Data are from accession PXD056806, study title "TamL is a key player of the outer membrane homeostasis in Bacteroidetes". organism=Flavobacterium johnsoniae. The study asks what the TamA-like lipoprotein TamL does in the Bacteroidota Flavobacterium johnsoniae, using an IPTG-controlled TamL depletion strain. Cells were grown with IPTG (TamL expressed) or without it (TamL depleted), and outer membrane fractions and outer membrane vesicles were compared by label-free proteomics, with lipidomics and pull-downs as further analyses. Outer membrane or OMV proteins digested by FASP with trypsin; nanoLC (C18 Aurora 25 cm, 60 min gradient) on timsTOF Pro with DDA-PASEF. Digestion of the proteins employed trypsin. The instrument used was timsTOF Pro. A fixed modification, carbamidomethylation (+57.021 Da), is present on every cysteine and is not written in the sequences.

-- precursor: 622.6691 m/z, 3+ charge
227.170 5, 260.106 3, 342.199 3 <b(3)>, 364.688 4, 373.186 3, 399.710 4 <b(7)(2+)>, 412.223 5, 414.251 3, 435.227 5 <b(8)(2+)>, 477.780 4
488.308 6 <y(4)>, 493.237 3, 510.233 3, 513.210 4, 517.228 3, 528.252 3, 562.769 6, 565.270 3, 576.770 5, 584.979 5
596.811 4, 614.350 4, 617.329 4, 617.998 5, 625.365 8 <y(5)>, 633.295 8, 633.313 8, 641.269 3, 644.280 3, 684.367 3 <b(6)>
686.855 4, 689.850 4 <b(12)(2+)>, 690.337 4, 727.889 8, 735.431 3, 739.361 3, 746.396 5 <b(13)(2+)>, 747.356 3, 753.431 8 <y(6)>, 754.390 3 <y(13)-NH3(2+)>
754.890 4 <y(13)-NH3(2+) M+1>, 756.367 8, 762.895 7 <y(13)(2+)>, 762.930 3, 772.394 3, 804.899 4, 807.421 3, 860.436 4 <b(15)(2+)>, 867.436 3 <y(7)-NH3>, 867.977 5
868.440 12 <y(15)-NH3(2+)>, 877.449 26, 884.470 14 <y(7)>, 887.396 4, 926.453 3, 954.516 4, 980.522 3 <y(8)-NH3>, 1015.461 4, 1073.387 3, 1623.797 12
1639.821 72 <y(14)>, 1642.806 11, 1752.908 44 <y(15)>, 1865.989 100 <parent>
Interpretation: IIDADRNALMQHLLDK
Assignment confidence: tentative, 50%
Next best: ILDADRNALMQHLLDK (tentative, 50%)
Leucine and isoleucine cannot be told apart here.
Observed mass: 1864.985 Da